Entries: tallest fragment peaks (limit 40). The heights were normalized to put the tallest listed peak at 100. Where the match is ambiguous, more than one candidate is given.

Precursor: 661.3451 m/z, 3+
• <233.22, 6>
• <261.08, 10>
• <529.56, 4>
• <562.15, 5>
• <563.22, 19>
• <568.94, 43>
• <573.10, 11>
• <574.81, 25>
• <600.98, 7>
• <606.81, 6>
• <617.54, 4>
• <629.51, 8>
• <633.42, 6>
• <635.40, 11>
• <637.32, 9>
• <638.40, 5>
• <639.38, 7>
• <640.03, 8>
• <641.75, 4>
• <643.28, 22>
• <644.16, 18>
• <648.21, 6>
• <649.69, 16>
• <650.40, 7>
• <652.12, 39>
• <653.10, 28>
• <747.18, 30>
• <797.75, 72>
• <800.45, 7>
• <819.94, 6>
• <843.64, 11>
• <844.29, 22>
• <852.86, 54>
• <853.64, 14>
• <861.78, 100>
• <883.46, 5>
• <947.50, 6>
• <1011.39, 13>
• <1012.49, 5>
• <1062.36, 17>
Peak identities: a2+ (233.22), b2+ (261.08), y9++ (529.56), y10++ (573.10), y15+++ (574.81), y11++ (637.32), y6+ (643.28), y13++ (747.18), y14++ (797.75), y15++ (861.78)
Candidate sequences:
1. FLQTYGQSYNHLLAQAK | 0.99
Modified residues: none
Molecular formula: C91H136N24O26
Calculated monoisotopic mass: 1981.0058 Da
Mass error: +3.9 ppm
Share of listed intensity explained: 42%
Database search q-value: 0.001
Precursor neutral mass: 1981.013 Da
Order not shown by the fragments: F1-L2, Y5-G6, Y9-H11, L12-K17

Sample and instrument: The study's record names Bathymodiolus thermophilus and Bathymodiolus azoricus. The sample: material: gill tissue. The protease here was trypsin. Fragment m/z values are accurate only to about 0.5.